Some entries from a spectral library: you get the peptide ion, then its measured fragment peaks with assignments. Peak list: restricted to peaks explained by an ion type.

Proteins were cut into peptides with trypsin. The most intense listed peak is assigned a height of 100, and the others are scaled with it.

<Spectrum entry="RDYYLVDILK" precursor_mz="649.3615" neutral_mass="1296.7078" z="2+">
<mzs>1151.612 1038.523 925.441 908.412 810.417 782.413 711.345 683.349 598.261 587.374 581.234 488.308 435.197 373.280 328.187 272.135 260.197 242.186 229.117 215.103 213.160 201.123 147.113 136.075 130.086 129.102 101.107</mzs>
<intensities>14 30 100 8 8 5 25 2 12 1 2 4 1 12 2 5 34 7 3 10 1 6 64 5 42 40 4</intensities>
<label>"b_9" "b_8" "b_7" "b_7-NH3" "b_6" "a_6" "b_5" "a_5" "b_4" "y_5" "b_4-NH3" "y_4" "b_3" "y_3" "int LVD" "b_2" "y_2" "y_2-H2O" "int DI" "int VD" "int LV" "int DI-CO" "y_1" "immonium Y" "y_1-NH3" "y_1-H2O" "immonium K"</label>
</Spectrum>
Match probability: 99%